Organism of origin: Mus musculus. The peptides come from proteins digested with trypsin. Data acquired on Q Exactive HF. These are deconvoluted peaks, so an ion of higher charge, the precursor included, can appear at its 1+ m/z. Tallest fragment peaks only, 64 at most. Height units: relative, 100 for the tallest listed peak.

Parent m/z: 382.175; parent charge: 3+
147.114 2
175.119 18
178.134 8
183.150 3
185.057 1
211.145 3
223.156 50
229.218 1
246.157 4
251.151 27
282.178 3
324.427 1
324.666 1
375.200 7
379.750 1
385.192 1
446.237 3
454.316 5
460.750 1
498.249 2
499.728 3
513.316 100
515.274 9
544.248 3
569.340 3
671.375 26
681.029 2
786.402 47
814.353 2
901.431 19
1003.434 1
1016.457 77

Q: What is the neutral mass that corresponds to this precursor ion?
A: M = (m/z − 1.00728) × 3 = 1143.503 Da.

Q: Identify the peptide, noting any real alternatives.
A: GADDDRGPWR, probability 99%

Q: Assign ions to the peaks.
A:
mz,ion
1016.457,y8
786.402,y6
671.375,y5
901.431,y7
175.119,y1
515.274,y4
499.728,y8-H2O++
544.248,y9++
498.249,y4-NH3
385.192,y6-NH3++

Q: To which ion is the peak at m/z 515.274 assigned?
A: The identity of the m/z 515.274 peak is y4: the last 4 residues (GPWR), charge 1+.

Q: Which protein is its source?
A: Eukaryotic translation initiation factor 3 subunit A (Eif3a, P23116), residues 1102 to 1111.

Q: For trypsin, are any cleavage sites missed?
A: 1; cleavage was missed after R6.